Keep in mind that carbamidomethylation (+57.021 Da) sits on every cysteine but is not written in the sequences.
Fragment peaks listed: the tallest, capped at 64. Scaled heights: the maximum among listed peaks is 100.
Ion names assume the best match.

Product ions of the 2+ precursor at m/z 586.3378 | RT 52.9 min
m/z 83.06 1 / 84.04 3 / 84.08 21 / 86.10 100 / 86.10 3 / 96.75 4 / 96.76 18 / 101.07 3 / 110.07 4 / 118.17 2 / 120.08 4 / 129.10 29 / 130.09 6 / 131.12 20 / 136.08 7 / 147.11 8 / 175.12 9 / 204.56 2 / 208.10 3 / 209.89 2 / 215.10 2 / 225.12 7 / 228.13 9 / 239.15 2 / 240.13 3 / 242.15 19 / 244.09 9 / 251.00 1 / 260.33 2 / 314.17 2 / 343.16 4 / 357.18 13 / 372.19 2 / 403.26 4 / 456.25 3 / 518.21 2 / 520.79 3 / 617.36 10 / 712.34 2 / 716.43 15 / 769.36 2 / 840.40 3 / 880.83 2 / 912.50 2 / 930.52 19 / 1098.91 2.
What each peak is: 147.11 (y1), 403.26 (y3), 617.36 (y5), 716.43 (y6), 930.52 (y8), 242.15 (b2), 357.18 (b3), 456.25 (b4), 129.10 (y1-H2O), 130.09 (y1-NH3), 912.50 (y8-H2O), 520.79 (y9-H2O(2+)), 225.12 (b2-NH3), 215.10 (internal DV), 244.09 (internal QD), 314.17 (internal DVV), 343.16 (internal QDV), 372.19 (internal DQK), 84.04 (imm(Q-NH3)), 84.08 (imm(K-NH3)), 86.10 (imm(L/I)), 101.07 (imm(Q))
Proposed peptide: IQDVVVDQKK (99%)
Elemental formula: C51H90N14O17
Precursor error: +0.2 ppm
Explained intensity: 73%
Bond coverage: 6 of 9
Source protein: Obg-like ATPase 1 (TRIADDRAFT_30808, B3S896)
Stretches of unproven order: I1-Q2, V6-D7, Q8-K9

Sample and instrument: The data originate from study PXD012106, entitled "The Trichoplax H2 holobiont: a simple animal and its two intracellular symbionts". The sample material stems from Trichoplax sp. H2. The sample: material: whole animals. The sample was digested using trypsin. Fragmentation was carried out by HCD, with Q Exactive as the instrument.